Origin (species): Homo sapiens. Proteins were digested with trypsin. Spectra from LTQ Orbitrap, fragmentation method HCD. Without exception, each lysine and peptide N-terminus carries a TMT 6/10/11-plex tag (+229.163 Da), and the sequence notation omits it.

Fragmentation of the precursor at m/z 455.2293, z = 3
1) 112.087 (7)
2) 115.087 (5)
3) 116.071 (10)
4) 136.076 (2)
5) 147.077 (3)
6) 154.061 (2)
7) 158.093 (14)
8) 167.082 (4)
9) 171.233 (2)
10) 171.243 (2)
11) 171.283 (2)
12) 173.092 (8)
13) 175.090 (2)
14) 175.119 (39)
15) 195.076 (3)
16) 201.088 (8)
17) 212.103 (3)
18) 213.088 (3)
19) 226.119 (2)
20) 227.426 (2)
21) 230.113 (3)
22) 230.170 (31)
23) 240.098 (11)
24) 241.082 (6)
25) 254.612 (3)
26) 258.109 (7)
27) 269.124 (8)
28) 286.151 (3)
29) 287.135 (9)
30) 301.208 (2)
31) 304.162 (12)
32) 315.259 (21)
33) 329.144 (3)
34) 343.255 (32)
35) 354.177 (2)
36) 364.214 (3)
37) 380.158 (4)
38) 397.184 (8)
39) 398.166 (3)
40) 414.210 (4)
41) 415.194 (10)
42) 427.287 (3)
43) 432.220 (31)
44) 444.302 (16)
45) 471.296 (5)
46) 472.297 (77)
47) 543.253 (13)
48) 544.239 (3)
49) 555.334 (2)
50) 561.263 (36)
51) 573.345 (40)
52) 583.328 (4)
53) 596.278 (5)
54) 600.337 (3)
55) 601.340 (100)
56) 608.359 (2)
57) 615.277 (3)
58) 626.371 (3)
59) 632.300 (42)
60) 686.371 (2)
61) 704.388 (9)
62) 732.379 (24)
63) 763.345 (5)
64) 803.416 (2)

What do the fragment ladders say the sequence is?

With a charge of 3+, the precursor at m/z 455.2293 amounts to 1362.666 Da as a neutral molecule.

y ladder, starting at 19.018 for water plus a proton, read from the C-terminus:
y1 175.119: +156.101 = R
y2 304.162: +129.043 = E
y3 432.220: +128.058 = Q
y4 561.263: +129.043 = E
y5 632.300: +71.037 = A
y6 763.345: +131.045 = M
Mass difference, last y ion to MH+: 600.33 = a stretch of undetermined residues

Here is the b series, read from the N-terminus and starting from a proton (1.007):
b1 343.255: +342.248 = L/I with the terminal +229.16
b2 472.297: +129.042 = E
b3 601.340: +129.043 = E
b4 732.379: +131.039 = M
b5 803.416: +71.037 = A

The spectrum matches IEEMAEQER, whose calculated mass is 1362.665 Da. These steps cannot tell L from I.

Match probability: 0.99
Peaks accounted for: immonium R-NH3 112.09 | y(1)-NH3 158.09 | int. AE-CO 173.09 | y(1) 175.12 | int. AE 201.09 | int. EQ-CO 230.11 | whole tag 230.17 | int. EQ-H2O 240.10 | int. EQ 258.11 | y(2)-H2O 286.15 | y(2)-NH3 287.14 | y(2) 304.16 | a(1) 315.26 | int. AEQ 329.14 | b(1) 343.26 | y(3)-H2O 414.21 | y(3)-NH3 415.19 | y(3) 432.22 | a(2) 444.30 | b(2) 472.30 | y(4)-H2O 543.25 | y(4)-NH3 544.24 | y(4) 561.26 | a(3) 573.35 | b(3)-H2O 583.33 | b(3) 601.34 | y(5)-NH3 615.28 | y(5) 632.30 | a(4) 704.39 | b(4) 732.38 | y(6) 763.35 | b(5) 803.42